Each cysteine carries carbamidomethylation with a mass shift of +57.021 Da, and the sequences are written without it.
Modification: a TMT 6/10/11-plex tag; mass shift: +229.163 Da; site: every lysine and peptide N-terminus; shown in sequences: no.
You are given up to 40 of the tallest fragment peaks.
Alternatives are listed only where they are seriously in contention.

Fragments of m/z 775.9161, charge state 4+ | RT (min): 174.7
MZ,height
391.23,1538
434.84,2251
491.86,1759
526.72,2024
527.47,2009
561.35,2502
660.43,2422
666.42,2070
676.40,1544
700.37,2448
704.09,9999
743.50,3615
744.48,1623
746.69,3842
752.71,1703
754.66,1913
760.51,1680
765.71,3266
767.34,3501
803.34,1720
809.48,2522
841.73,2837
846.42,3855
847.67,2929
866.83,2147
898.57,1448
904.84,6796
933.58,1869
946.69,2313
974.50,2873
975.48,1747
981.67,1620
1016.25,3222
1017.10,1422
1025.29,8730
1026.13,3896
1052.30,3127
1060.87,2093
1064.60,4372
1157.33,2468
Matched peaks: y3 at 391.23 | b7 2+ at 434.84 | y5 at 561.35 | y6 at 676.40 | b5 at 700.37 | y8 at 846.42 | y9 at 974.50 | y9 13C at 975.48 | b8 at 981.67 | y17 2+ at 1025.29 | y18 2+ at 1060.87
Interpretation: LDQGGAPLAGTN(deam)KETTIQGLDGLSER
Certainty: 0.60
Not ruled out: LDQGGAPLAGTNKETTIQ(deam)GLDGLSER (confidence 0.20)
The doubt is over which residue is modified.
Measured neutral mass: 3099.635 Da

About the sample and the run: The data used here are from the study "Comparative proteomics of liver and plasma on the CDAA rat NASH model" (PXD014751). The sample was sourced from Rattus norvegicus. The sample: strain: Han Wistar (RjHan:WI); time: 12 weeks on diet; diet: CDAA and CSAA animals mixed in one TMT plex. Peptides were produced with trypsin as the protease. Spectra were acquired by CID fragmentation; the instrument was Orbitrap Fusion Lumos. Fragment m/z values are accurate only to about 0.5.